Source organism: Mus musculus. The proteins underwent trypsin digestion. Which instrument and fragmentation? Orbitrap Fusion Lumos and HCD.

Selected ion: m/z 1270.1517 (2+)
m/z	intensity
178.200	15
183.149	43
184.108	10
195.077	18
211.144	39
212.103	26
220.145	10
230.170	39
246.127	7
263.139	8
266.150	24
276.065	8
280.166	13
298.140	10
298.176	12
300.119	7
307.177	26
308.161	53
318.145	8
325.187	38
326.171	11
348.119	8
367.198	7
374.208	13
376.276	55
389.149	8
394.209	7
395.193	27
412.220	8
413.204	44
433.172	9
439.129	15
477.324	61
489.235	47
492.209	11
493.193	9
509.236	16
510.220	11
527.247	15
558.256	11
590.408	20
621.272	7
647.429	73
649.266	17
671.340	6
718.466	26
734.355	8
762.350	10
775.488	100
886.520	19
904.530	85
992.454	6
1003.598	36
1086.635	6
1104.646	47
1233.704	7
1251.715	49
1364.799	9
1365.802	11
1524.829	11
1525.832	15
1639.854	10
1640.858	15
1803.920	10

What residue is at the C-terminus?
Lysine, K.

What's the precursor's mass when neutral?
Evaluating 2 × (m/z − 1.00728) gives 2538.289 Da.

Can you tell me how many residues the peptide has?
Number of residues: 21.

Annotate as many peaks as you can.
376.276: y1 +K[+229.1629]
477.324: y2 +T
590.408: y3 +L
647.429: y4 +G
718.466: y5 +A
775.488: y6 +G
904.530: y7 +E
1003.598: y8 +V
1104.646: y9 +T
1251.715: y10 +F
1364.799: y11 +I
1524.829: y12 +C[+57.0215]
1639.854: y13 +D
212.103: b2 +NP
325.187: b3 +L
412.220: b4 +S
527.247: b5 +D
886.520: y7-H2O
1086.635: y9-H2O
1233.704: y10-H2O
195.077: b2-NH3
307.177: b3-H2O
308.161: b3-NH3
394.209: b4-H2O
395.193: b4-NH3
509.236: b5-H2O
510.220: b5-NH3
184.108: a2
183.149: int PL-CO
211.144: int PL
276.065: int DC[+57.0215]
280.166: int PLS-H2O
298.176: int PLS
300.119: int SDP
326.171: int DPL
374.208: int PLY
389.149: int DC[+57.0215]I
413.204: int PLSD
439.129: int YDC[+57.0215]
489.235: int DPLY
649.266: int PLYDC[+57.0215]
762.350: int PLYDC[+57.0215]I
230.170: cleaved tag
1365.802: y11 isotope
1525.832: y12 isotope
1640.858: y13 isotope

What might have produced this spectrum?
NPLSDPLYDC[+57.0215]IFTVEGAGLTK[+229.1629]
Match probability: 99%

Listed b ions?
b2, b3, b4 and b5.

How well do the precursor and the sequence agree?
Error in ppm: +0.4 (calculated m/z 1270.1512).